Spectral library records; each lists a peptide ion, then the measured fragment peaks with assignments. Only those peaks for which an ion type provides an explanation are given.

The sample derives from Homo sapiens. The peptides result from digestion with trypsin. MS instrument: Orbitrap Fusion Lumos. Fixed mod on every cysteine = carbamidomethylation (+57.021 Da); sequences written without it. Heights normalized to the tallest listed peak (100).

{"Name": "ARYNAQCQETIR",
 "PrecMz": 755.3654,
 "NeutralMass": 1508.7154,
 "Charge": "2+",
 "ms2": [[175.119, 100, "y1"], [747.343, 67, "prec-NH3 2+ 13C"], [746.847, 54, "prec-NH3 2+"], [1282.580, 47, "y10"], [211.120, 47, "b2-NH3"], [1121.479, 46, "b9"], [934.448, 42, "y7"], [746.356, 32, "prec-H2O 2+"], [1119.526, 30, "y9"], [704.349, 30, "b6"], [389.252, 26, "y3"], [1335.616, 26, "b11"], [806.384, 25, "y6"], [1005.483, 24, "y8"], [228.147, 22, "b2"], [288.203, 22, "y2"], [711.339, 18, "y11-NH3 2+"], [1222.533, 16, "b10"], [646.354, 16, "y5"], [864.380, 14, "b7"], [136.076, 14, "immonium Y"], [158.093, 12, "y1-NH3"]]}
Confidence in the match: 99%

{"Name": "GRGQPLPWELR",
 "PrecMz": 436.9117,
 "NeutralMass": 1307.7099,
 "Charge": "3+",
 "ms2": [[382.186, 100, "b4-NH3"], [592.324, 50, "b6-NH3"], [585.318, 38, "y4-H2O"], [175.120, 36, "y1"], [288.205, 21, "y2"], [479.240, 17, "b5-NH3"], [341.689, 16, "y5-H2O 2+"], [496.266, 14, "b5"], [159.093, 14, "immonium W"], [581.355, 13, "a6"], [430.912, 13, "prec-H2O 3+"], [609.350, 12, "b6"], [682.371, 11, "y5-H2O"], [399.212, 10, "b4"], [271.179, 8, "y2-NH3"]]}
Confidence in the match: 85%
Competing matches: GRGQPLPEWLR [15%]